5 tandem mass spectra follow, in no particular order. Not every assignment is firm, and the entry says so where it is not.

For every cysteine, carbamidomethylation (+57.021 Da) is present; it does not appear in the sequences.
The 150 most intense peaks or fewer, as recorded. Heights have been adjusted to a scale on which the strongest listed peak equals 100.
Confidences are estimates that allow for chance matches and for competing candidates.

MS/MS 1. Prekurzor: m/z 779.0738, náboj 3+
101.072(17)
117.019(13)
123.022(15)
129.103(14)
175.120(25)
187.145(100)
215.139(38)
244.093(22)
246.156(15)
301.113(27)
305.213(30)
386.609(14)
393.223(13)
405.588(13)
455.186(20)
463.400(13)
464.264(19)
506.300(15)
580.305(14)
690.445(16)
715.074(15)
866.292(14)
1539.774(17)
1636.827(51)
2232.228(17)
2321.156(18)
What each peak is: 175.120 [y1 +R], 246.156 [y2 +A], 393.223 [y3 +F], 464.264 [y4 +A], 1539.774 [y14], 1636.827 [y15 +P], 215.139 [b2 +TL], 187.145 [a2], 244.093 [internal DQ], 301.113 [internal DQG], 580.305 [internal PPGTQV], 101.072 [Imm-Q]
Likeliest peptide: TLDQGALPPGTQVHDDLLAFAR [90%]
Mods: none | Precursor error: +1.2 ppm | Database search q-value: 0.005 | Observed mass: 2334.200 Da

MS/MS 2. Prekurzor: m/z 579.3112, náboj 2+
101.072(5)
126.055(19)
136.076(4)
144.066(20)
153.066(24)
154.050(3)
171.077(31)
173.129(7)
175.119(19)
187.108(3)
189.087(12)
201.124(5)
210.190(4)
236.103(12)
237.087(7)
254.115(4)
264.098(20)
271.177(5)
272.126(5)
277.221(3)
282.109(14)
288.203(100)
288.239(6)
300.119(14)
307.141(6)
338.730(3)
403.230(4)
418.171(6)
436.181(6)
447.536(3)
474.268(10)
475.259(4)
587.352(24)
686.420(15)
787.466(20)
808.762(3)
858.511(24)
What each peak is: no assignments
Likeliest peptide: not identified
Observed mass: 1156.608 Da

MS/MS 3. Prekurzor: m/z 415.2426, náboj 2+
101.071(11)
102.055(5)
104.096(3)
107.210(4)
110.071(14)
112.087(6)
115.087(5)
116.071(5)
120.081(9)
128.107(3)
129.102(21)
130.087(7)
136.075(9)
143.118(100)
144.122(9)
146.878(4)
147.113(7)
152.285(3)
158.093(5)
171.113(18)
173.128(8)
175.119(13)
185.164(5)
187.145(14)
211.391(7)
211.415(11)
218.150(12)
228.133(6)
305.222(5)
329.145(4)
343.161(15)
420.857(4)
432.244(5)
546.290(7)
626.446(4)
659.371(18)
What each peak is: 147.113 [y1 +K], 218.150 [y2 +A], 432.244 [y4 +DV], 546.290 [y5 +N], 659.371 [y6 +L], 171.113 [b2 +AV], 129.102 [y1-18], 130.087 [y1-17], 143.118 [a2], 228.133 [internal LN], 329.145 [internal NDV], 343.161 [internal LND], 144.122 [a2 13C]
Likeliest peptide: AVLNDVAK [90%]
Mods: none | Precursor error: +0.2 ppm | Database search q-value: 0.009 | Observed mass: 828.471 Da

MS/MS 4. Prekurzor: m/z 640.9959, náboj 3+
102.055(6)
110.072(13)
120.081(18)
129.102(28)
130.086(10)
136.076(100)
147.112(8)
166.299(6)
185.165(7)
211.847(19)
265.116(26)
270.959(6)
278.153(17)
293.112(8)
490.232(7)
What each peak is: 147.112 [y1 +K], 278.153 [y2 +M], 490.232 [y4 +PD], 293.112 [b2 +YE], 129.102 [y1-18], 130.086 [y1-17], 265.116 [a2], 102.055 [Imm-E], 136.076 [Imm-Y]
Likeliest peptide: YESGVLRDPITISPDMK [90%]
Mods: none | Precursor error: -0.2 ppm | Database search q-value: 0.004 | Observed mass: 1919.966 Da

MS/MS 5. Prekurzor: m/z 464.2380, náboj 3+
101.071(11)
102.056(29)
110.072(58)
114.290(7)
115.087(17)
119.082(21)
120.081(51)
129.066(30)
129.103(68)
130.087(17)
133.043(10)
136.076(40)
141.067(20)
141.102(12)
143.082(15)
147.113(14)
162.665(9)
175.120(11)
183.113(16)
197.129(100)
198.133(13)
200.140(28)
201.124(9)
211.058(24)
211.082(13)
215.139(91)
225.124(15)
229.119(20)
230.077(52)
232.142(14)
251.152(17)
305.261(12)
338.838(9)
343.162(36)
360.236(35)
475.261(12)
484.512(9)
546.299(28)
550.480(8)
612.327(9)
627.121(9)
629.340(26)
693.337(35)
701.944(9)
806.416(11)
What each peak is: 147.113 [y1 +K], 360.236 [y3 +GR], 475.261 [y4 +D], 546.299 [y5 +A], 693.337 [y6 +M(+15.99)], 806.416 [y7 +I], 129.103 [y1-18], 130.087 [y1-17], 629.340 [y6-64], 225.124 [b2-18], 102.056 [a1], 215.139 [a2], 343.162 [internal LDN]
Likeliest peptide: ELLDNIM(+15.99)ADGRK [98%]
Mods: oxidation on M7 | Precursor error: -0.0 ppm | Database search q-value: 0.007 | Observed mass: 1389.692 Da

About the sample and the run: The specimen is from Cupriavidus necator H16. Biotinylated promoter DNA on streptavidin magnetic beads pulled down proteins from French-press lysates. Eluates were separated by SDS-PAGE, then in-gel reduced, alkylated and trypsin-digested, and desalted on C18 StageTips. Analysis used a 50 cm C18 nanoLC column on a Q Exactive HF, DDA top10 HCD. Protease used: trypsin. MS used: Q Exactive HF. These are deconvoluted peaks, so an ion of higher charge, the precursor included, can appear at its 1+ m/z.